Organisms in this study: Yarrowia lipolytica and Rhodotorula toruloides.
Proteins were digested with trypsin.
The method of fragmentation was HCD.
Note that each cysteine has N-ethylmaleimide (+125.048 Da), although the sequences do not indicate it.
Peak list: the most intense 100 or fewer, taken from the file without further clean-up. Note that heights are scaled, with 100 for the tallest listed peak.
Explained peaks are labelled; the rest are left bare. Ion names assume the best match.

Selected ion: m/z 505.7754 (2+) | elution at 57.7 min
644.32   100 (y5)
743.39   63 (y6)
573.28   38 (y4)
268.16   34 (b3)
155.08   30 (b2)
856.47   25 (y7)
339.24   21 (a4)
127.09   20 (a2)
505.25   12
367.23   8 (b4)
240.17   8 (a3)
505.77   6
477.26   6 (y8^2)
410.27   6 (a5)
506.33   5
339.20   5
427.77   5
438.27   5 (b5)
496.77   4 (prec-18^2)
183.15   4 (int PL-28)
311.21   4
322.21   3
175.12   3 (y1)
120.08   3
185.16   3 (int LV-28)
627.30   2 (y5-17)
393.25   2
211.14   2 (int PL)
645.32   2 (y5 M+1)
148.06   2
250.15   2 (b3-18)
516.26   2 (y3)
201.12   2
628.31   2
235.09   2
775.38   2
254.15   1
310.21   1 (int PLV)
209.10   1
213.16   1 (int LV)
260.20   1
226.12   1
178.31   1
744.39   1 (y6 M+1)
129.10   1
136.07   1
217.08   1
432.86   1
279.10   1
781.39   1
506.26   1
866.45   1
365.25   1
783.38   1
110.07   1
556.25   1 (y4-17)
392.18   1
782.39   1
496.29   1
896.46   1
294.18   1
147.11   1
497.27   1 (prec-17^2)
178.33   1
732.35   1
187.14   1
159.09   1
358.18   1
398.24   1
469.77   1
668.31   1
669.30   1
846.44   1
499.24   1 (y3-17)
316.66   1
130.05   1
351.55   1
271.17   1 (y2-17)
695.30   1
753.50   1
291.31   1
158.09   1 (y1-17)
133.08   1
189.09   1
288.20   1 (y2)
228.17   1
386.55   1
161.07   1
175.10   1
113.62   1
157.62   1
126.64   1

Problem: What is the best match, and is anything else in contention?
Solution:
* GPLVAGCLR (firm, 99%)